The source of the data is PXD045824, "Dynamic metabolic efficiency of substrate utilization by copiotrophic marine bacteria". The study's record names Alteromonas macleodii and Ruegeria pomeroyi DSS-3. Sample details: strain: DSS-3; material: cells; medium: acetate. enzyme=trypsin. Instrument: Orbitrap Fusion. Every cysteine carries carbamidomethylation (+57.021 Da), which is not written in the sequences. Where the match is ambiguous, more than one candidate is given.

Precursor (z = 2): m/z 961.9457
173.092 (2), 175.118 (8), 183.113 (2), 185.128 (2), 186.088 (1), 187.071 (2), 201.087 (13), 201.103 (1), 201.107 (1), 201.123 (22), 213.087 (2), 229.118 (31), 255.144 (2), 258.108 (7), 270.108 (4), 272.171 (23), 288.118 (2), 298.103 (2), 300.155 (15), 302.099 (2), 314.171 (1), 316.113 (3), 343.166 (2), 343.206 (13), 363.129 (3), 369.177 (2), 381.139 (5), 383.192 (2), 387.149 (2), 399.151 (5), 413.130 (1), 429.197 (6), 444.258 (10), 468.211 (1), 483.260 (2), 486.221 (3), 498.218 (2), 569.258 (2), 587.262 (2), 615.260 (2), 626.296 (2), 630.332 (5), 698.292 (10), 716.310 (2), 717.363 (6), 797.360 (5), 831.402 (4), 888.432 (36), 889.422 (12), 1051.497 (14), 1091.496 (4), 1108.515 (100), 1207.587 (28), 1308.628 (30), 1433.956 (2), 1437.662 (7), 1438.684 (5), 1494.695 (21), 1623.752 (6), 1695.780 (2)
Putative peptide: DLAEGETVGYGNSWTAPR
Assignment confidence: 0.99
Monoisotopic mass: 1921.8806 Da
Explained intensity: 89%
Bond coverage: 16 of 17
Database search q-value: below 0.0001
Protein: Alanine racemase (alr, Q5LQ26)
Precursor neutral mass: 1921.877 Da
Fragment matches:
| m/z | ion |
|---|---|
| 1108.515 | y10 |
| 888.432 | y8 |
| 229.118 | b2 |
| 1308.628 | y12 |
| 1207.587 | y11 |
| 272.171 | y2 |
| 201.123 | a2 |
| 1494.695 | y14 |
| 300.155 | b3 |
| 1051.497 | y9 |
| 201.087 | int AE |
| 343.206 | y3 |
| 698.292 | b7-H2O |
| 444.258 | y4 |
| 175.118 | y1 |
| 258.108 | int AEG |
| 1437.662 | y13 |
| 1623.752 | y15 |
| 429.197 | b4 |
| 717.363 | y6 |
| 630.332 | y5 |
| 797.360 | b8-H2O |
| 270.108 | int GET-H2O |
| 831.402 | y7 |
| 1091.496 | y10-NH3 |
| 316.113 | int EGE |
| 486.221 | b5 |
| 387.149 | int AEGE |
| 298.103 | int EGE-H2O |
| 255.144 | y2-NH3 |
| 587.262 | a6 |
| 185.128 | int LA |
| 187.071 | int EG |
| 173.092 | int TA |
| 288.118 | int GET |
| 615.260 | b6 |
| 716.310 | b7 |
| 468.211 | b5-H2O |
| 314.171 | int LAE |